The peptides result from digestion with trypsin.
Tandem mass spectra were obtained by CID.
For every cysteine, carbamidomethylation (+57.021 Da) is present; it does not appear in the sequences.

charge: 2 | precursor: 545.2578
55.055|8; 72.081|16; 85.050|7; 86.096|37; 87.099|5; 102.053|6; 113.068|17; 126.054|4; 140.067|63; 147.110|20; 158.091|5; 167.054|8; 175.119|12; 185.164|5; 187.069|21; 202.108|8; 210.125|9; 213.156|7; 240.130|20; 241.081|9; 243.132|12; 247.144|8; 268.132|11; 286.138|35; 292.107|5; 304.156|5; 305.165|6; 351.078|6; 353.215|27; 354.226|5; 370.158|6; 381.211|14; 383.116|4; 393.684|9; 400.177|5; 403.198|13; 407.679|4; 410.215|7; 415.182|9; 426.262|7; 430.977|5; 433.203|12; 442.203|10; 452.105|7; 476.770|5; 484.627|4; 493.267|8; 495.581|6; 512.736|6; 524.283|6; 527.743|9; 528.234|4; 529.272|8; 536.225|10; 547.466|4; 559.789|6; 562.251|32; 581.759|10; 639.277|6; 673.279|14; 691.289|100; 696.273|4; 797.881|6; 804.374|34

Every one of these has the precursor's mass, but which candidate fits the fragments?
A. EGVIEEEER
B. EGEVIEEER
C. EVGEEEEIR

Answer: A

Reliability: 99%
Peaks accounted for:
72.081 imm(V)
86.096 imm(L/I)
87.099 imm(L/I) isotope
158.091 y1-NH3+
175.119 y1+
187.069 b2+
243.132 int(IE)
268.132 b3-H2O+
286.138 b3+
304.156 y2+
381.211 b4-H2O+
393.684 y6-H2O++
433.203 y3+
562.251 y4+
673.279 y5-H2O+
691.289 y5+
804.374 y6+